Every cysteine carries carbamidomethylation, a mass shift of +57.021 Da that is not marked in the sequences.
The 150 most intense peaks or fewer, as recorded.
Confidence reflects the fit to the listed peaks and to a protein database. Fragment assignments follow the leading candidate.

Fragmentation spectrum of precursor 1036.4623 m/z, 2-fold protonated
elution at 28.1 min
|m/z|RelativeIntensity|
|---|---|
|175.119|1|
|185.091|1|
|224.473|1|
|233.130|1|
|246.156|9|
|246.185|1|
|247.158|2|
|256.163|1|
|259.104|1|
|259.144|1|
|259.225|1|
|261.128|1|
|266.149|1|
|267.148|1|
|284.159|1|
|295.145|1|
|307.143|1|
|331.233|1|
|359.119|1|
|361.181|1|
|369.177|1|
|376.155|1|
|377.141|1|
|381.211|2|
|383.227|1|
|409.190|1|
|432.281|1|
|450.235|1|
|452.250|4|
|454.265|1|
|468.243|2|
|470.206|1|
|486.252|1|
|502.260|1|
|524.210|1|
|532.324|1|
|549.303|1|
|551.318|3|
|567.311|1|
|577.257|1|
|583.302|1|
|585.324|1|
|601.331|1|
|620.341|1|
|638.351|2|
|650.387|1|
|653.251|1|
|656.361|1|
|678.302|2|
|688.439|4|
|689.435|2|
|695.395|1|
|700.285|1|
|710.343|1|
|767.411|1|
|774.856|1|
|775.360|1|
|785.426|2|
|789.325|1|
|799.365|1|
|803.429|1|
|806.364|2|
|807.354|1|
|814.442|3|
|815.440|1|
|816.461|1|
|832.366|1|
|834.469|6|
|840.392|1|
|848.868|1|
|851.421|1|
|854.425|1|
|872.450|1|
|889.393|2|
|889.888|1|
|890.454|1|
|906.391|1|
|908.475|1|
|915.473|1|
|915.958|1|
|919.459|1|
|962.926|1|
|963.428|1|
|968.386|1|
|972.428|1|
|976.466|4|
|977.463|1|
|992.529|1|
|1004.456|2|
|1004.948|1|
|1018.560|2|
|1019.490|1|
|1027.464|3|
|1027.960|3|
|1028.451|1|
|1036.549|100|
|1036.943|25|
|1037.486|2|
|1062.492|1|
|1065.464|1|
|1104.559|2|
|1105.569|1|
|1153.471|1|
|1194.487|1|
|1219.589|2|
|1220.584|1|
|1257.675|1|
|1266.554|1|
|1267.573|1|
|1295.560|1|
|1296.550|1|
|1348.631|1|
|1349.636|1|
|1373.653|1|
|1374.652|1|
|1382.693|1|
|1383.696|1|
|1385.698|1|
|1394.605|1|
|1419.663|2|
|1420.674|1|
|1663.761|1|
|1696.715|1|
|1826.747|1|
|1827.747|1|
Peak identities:
* 175.119 = y(1)
* 246.156 = y(2)
* 247.158 = y(2) isotope
* 267.148 = a(2)
* 295.145 = b(2)
* 359.119 = internal-NDE
* 361.181 = y(3)
* 377.141 = internal-FND
* 409.190 = b(3)
* 524.210 = b(4)
* 577.257 = y(5)
* 653.251 = b(5)
* 678.302 = y(6)
* 710.343 = y(13) 2+
* 774.856 = y(14) 2+
* 775.360 = y(14) 2+ isotope
* 789.325 = y(7)-NH3
* 806.364 = y(7)
* 832.366 = y(15) 2+
* 889.393 = y(16) 2+
* 889.888 = y(16) 2+ isotope
* 919.459 = y(8)
* 962.926 = y(17) 2+
* 963.428 = y(17) 2+ isotope
* 976.466 = y(9)
* 977.463 = y(9) isotope
* 1027.464 = p-H2O 2+
* 1027.960 = p-H2O 2+ isotope
* 1104.559 = y(10)
* 1105.569 = y(10) isotope
* 1153.471 = b(10)
* 1219.589 = y(11)
* 1220.584 = y(11) isotope
* 1266.554 = b(11)
* 1348.631 = y(12)
* 1349.636 = y(12) isotope
* 1394.605 = b(12)
* 1419.663 = y(13)
* 1420.674 = y(13) isotope
* 1663.761 = y(15)
* 1826.747 = b(16)
* 1827.747 = b(16) isotope
Ranked matches:
1. FFNDEAEDKGIQTSEDAR | 0.99
Theoretical neutral mass: 2070.9130 Da
Matched intensity: 20%
Bonds covered: 16 of 17
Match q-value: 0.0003
From protein: Calreticulin (PSYICH_LOCUS3617, A0A9P0CJQ3)
Location: 55-72
Observed mass: 2070.910 Da
Order not fixed by the main ion series: S14-E15

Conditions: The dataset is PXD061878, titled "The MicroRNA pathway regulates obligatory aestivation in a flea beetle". Species of origin: Psylliodes chrysocephalus. Conditions of this sample: material: whole body, adult females (pool of 4). Proteolysis was carried out with trypsin. The measurements used Q Exactive as the mass spectrometer and HCD for fragmentation.